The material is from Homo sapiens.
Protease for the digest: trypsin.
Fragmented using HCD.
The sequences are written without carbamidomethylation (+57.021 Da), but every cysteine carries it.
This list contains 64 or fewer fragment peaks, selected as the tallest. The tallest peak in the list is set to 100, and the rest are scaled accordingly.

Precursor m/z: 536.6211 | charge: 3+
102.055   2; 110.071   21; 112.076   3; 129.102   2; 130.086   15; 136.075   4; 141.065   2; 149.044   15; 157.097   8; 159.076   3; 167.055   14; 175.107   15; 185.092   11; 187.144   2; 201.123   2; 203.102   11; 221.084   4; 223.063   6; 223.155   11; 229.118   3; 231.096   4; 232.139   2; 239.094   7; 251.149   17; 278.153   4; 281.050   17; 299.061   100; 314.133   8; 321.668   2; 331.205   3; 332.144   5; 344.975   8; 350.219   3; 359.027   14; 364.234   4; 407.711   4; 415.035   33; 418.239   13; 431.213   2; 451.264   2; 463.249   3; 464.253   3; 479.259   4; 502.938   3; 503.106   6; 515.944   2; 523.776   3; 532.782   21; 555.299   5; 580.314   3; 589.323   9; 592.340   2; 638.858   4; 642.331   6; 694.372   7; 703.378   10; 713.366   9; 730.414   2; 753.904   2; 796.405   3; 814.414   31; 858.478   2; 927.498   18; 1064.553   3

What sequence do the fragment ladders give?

The precursor ion (m/z 536.6211, charge 3+) has a neutral mass of 1606.841 Da.

y ions in order from the C-terminus, measured from water plus a proton (19.018):
y2 232.139: +213.121 = possibly G + R, or N + V
y3 331.205: +99.066 = V
y4 418.239: +87.034 = S
y5 555.299: +137.060 = H
y6 642.331: +87.032 = S
y7 713.366: +71.035 = A
y8 814.414: +101.048 = T
y9 927.498: +113.084 = L/I
y10 1064.553: +137.055 = H
Step from the last y ion to MH+: 543.30 = an unread stretch

Starting from a proton (1.007), the b series reads from the N-terminus:
b2 203.102: +202.095 = possibly A + M, or T + T
b3 332.144: +129.042 = E
b4 431.213: +99.069 = V

Given the precursor mass, the b ion at 431.213 and the y ion at 1064.553 break bonds that are 113.09 apart: L/I

So far the sequence reads <gap 202.095>EVLHLTASHSV<gap 213.121>, with masses in place of the unread parts. Mass does not tell L from I, so L stands for either.

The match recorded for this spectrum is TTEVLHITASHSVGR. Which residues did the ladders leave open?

202.095: TT, 202.095 by calculation
213.121: GR, 213.123 by calculation
The whole peptide comes to 1606.843 Da, against 1606.841 measured.

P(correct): 0.99
Interpreted peaks:
102.055  immonium E
110.071  immonium H
129.102  internal VG-CO
141.065  internal AS-H2O
157.097  internal VG
159.076  internal AS
175.107  a2
185.092  b2-H2O
201.123  internal EV-CO
203.102  b2
223.155  internal LH-CO
229.118  internal EV
231.096  internal TE
232.139  y2
251.149  internal LH
278.153  y5 2+
314.133  b3-H2O
321.668  y6 2+
331.205  y3
332.144  b3
350.219  internal VLH
364.234  internal LHI
407.711  y8 2+
418.239  y4
431.213  b4
464.253  y9 2+
479.259  internal EVLH
502.938  y14 3+
523.776  y10-H2O 2+
532.782  y10 2+
555.299  y5
580.314  y11-H2O 2+
589.323  y11 2+
638.858  y12 2+
642.331  y6
694.372  y13-H2O 2+
703.378  y13 2+
713.366  y7
753.904  y14 2+
796.405  y8-H2O
814.414  y8
927.498  y9
1064.553  y10